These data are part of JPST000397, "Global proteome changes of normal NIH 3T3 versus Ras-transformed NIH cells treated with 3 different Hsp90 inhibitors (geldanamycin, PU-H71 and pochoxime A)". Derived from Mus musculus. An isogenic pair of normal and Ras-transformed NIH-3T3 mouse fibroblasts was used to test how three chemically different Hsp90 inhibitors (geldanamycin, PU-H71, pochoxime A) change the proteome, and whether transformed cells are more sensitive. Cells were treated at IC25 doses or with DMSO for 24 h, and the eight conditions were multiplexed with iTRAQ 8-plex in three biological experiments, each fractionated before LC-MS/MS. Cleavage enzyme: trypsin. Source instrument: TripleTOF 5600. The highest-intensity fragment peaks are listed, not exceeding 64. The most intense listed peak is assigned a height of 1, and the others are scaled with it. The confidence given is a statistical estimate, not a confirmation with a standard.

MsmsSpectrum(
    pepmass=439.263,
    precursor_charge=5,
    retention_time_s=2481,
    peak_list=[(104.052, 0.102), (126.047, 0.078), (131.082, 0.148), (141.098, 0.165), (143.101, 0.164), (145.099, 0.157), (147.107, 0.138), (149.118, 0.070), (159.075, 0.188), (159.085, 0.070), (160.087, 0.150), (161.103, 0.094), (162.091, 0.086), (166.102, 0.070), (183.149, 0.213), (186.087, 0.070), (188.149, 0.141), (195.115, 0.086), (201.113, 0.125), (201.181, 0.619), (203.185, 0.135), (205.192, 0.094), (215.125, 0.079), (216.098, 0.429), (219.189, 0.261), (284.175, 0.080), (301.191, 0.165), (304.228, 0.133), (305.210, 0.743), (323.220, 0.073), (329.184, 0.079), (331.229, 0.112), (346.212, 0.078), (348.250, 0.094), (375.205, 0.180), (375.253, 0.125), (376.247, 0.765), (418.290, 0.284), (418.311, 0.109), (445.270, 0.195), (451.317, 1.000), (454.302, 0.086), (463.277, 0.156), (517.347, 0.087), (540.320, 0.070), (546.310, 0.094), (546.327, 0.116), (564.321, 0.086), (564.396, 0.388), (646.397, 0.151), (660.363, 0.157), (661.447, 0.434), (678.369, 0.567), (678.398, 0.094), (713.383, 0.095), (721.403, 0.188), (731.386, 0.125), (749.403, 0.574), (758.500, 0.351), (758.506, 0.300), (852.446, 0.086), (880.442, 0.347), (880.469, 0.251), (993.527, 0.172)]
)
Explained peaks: 451.317 y(1) +K[+304.2054]; 564.396 y(2) +L; 661.447 y(3) +P; 331.229 y(3)++; 758.506 y(4) +P; 376.247 b(1) +[+304.2054]-A; 463.277 b(2) +S; 564.321 b(3) +T; 678.369 b(4) +N; 749.403 b(5) +A; 880.442 b(6) +M; 993.527 b(7) +L; 445.270 b(2)-H2O; 546.310 b(3)-H2O; 660.363 b(4)-H2O; 731.386 b(5)-H2O; 348.250 a(1); 852.446 a(6); 131.082 int. SA-CO; 159.075 int. SA; 186.087 int. NA; 216.098 int. TN; 104.052 immonium M; 305.210 cleaved tag
Peptide call: [+304.2054]-ASTNAMLISAGLPPLK[+304.2054], probability 0.99
PTMs: an iTRAQ 8-plex tag on the N-terminus and an iTRAQ 8-plex tag on K16 | Calculated monoisotopic mass: 2191.2860 Da | Matched intensity: 56% | Bonds covered: 11 of 15 | Neutral mass: 2191.279 Da | Residues the ladder does not order: I8-L12